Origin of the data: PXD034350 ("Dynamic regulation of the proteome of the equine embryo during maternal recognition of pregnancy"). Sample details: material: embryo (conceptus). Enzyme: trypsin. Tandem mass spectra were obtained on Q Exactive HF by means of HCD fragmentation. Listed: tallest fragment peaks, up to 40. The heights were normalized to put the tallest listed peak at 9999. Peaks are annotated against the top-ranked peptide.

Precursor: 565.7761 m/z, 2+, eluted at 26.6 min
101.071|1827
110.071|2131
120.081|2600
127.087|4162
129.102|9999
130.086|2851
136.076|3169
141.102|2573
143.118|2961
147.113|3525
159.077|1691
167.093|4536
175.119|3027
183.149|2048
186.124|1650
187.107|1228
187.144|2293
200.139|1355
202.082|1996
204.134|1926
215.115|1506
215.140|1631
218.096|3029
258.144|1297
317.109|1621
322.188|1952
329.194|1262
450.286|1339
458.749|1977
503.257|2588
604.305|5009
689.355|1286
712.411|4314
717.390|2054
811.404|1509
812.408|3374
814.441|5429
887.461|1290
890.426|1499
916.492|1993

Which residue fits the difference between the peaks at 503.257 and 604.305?
The match is threonine (T): gap 101.048, residue mass 101.048.

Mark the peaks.
y1 175.119, y3 329.194, y5 503.257, y6 604.305, y7 717.390, y8 814.441, b2 202.082, b3 317.109, y2-17 215.115

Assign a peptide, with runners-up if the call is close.
SNDPLTSSPGR (very strong, 99%)